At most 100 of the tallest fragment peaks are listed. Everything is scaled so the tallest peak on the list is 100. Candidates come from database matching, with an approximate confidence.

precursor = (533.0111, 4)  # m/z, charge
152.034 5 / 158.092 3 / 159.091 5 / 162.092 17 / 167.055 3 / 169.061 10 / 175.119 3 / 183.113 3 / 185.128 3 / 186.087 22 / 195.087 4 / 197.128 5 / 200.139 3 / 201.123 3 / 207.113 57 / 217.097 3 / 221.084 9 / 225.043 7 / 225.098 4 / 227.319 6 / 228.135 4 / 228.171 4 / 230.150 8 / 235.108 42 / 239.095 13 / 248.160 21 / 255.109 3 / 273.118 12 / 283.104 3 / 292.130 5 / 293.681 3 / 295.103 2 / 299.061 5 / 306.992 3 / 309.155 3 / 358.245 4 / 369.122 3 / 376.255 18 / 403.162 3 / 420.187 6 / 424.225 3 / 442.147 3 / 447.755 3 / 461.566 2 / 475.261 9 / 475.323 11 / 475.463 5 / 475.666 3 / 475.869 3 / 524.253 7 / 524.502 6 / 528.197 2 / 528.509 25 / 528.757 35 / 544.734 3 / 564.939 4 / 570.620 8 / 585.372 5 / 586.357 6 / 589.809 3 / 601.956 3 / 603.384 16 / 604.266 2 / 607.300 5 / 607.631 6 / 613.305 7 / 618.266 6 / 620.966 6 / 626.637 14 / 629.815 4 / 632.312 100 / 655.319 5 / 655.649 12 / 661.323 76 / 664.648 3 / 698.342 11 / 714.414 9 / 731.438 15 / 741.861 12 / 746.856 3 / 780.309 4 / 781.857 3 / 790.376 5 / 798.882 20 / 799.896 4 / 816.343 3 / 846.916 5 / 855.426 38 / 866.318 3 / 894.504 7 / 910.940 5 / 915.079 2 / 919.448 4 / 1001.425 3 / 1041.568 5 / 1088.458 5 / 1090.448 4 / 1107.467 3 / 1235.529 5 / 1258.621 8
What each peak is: 248.160 is y2; 376.255 is y3; 475.323 is y4; 603.384 is y5; 731.438 is y6; 894.504 is y7; 447.755 is y7++; 1041.568 is y8; 1258.621 is y10; 629.815 is y10++; 698.342 is y11++; 741.861 is y12++; 798.882 is y13++; 855.426 is y14++; 570.620 is y14+++; 919.448 is y15++; 613.305 is y15+++; 632.312 is y16+++; 661.323 is y17+++; 235.108 is b2; 292.130 is b3; 420.187 is b4; 1088.458 is b10; 544.734 is b10++; 1235.529 is b11; 618.266 is b11++; 230.150 is y2-H2O; 358.245 is y3-H2O; 585.372 is y5-H2O; 586.357 is y5-NH3; 293.681 is y5-NH3++; 714.414 is y6-NH3; 790.376 is y13-NH3++; 846.916 is y14-NH3++; 910.940 is y15-NH3++; 217.097 is b2-H2O; 403.162 is b4-NH3; 207.113 is a2; 528.509 is parent-H2O++++; 528.757 is parent-NH3++++; 158.092 is internal GQ-CO; 186.087 is internal GQ; 195.087 is internal HG; 200.139 is internal LN-CO; 225.098 is internal SH; 228.135 is internal LN; 228.171 is internal VK; 255.109 is internal SGQ-H2O; 273.118 is internal SGQ; 442.147 is internal SHGC[Carbamidomethyl]
Suggested sequence: FSGQLNSHGC[Carbamidomethyl]FYQQVKTK (confidence 99%)
Modifications: carbamidomethylation on C10
Molecular formula: C94H141N27O28S
Calculated mass: 2128.0160 Da
Share of listed intensity explained: 74%
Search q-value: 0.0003
Measured neutral mass: 2128.015 Da
Order not fixed by the main ion series: G9-C10, T17-K18

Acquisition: Tissue samples come in paired C and N pieces from nine donors (G2–G10), possibly cancer and adjacent normal tissue. Plasma and RB samples were processed in triplicate with additional pretreatment variants (SMSC, RPR). The sample: material: plasma. Cleaved with trypsin. Fragmented using HCD.